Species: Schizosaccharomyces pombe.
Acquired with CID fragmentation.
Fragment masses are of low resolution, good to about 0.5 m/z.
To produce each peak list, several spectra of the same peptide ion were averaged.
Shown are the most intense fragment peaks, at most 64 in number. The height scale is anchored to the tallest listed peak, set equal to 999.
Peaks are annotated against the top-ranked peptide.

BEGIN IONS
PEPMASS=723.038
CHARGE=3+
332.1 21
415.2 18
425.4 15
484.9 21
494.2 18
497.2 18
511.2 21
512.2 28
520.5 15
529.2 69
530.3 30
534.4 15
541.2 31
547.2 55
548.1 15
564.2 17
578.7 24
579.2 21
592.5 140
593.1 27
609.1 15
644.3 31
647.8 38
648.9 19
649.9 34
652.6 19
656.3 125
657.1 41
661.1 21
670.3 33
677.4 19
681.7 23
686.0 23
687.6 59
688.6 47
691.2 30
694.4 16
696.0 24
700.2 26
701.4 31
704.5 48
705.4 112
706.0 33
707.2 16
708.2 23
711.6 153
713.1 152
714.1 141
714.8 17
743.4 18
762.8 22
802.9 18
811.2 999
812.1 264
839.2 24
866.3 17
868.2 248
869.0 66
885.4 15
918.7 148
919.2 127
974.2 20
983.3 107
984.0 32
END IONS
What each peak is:
y(11)++: 592.5
y(12)++ +Q: 656.3
y(13)++ +L: 713.1
y(15)++ +PV: 811.2
y(16)++ +N: 868.2
y(17)++ +T: 918.7
y(18)++ +E: 983.3
b(3) +SDE: 332.1
b(5) +TN: 547.2
b(6) +P: 644.3
b(5)-H2O: 529.2
b(5)-H2O 13C: 530.3
b(5) 13C: 548.1
Assignment: SDETNPVLQGSATEIKPQPR, 99%
Modified residues: none; Elemental formula: C91H151N27O34; Theoretical neutral mass: 2166.0917 Da; Explained intensity: 52%; Bond coverage: 8 of 19; Protein: Pre-mRNA-processing ATP-dependent RNA helicase prp11 (prp11, Q9P7C7); Location: 119-138; Stretches of unproven order: S1-D2, G10-R20